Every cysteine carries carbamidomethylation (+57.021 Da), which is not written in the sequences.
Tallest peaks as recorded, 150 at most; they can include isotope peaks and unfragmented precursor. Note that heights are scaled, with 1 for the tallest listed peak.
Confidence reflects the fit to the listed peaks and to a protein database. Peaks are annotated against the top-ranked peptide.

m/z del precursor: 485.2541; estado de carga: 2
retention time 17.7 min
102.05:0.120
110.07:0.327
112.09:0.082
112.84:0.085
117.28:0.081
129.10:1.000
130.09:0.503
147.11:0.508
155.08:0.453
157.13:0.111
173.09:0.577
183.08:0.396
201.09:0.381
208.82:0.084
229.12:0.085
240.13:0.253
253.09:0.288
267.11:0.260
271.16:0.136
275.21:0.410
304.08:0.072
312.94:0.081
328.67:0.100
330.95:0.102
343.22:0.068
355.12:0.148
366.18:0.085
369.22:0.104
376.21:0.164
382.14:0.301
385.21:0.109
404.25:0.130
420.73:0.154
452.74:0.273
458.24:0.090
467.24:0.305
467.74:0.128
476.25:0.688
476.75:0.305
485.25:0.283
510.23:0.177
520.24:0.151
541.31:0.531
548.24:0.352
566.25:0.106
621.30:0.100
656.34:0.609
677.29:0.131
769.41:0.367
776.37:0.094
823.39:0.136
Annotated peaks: y1 = 147.11; y2 = 275.21; y3 = 404.25; y4 = 541.31; y4 2+ = 271.16; y5 = 656.34; y5 2+ = 328.67; y6 = 769.41; y6 2+ = 385.21; y7 2+ = 420.73; b2 = 201.09; b5 = 566.25; b7 = 823.39; y1-H2O = 129.10; y1-NH3 = 130.09; y6-H2O 2+ = 376.21; b2-H2O = 183.08; b5-H2O = 548.24; b6-H2O = 677.29; a1 = 102.05; a2 = 173.09; precursor-H2O 2+ = 476.25; int(ID) = 229.12; int(DH) = 253.09; int(HE) = 267.11; int(IDH) = 366.18; int(DHE) = 382.14; int(DHEK) = 510.23; immonium H = 110.07; precursor-H2O 2+ 13C = 476.75
Proposed sequence: EAIDHEKK
ID confidence: very high
Also possible: -
Formula: C41H68N12O15; Intensity explained: 75%; Bond coverage: 7 of 7; Source protein: Ribosomal protein S6 kinase alpha-1 (RPS6KA1, Q15418); Protein positions: 211-218

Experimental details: The sample comes from Homo sapiens. Conditions of this sample: run type: fraction series; material: kidney cortex biopsy, pooled; fraction: gel slice 09. enzyme=trypsin. Acquired on Q Exactive HF.